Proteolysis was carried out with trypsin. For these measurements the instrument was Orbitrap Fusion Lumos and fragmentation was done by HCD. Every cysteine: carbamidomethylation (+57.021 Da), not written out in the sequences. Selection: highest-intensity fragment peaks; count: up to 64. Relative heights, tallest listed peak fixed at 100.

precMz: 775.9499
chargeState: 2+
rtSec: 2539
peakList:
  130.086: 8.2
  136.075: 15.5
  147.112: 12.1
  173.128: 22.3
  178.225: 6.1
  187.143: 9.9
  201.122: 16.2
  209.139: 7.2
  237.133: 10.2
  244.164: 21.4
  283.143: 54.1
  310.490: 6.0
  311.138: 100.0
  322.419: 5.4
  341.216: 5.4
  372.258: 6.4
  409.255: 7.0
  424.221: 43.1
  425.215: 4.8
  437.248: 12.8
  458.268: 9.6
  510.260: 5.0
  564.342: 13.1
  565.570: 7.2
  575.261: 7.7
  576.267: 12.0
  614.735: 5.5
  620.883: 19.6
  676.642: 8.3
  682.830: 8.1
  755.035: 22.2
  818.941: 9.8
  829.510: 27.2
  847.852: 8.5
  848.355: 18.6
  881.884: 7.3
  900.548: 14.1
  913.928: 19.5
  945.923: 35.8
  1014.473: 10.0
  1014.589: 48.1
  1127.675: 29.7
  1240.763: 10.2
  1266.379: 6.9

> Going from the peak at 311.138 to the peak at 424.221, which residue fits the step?
The gap equals 113.083 and corresponds to leucine or isoleucine (L/I), which has a residue mass of 113.084.

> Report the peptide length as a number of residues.
Residue count: 14.

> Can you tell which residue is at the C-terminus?
The residue is lysine (K).

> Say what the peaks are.
ion	m/z
y1-NH3	130.09
immonium Y	136.08
y1	147.11
TV-CO internal	173.13
TV internal	201.12
y2	244.16
a2	283.14
b2	311.14
IIN internal	341.22
y3	372.26
b3	424.22
y11^2	564.34
y12^2	620.88
y8	829.51
y9	900.55
y10	1014.59
y11	1127.68
y12	1240.76

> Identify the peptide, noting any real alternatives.
YFIINAGTVLSKPK (0.99)

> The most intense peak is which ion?
At m/z 311.138: b2, corresponding to the first 2 residues (YF), charge 1+.

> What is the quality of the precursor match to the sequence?
The theoretical value, m/z 775.9507, yields a relative error of -1.0 ppm.

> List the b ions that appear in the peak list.
b2 and b3.

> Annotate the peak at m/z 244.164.
m/z 244.164 is labelled y2, which refers to the last 2 residues (PK), charge 1+.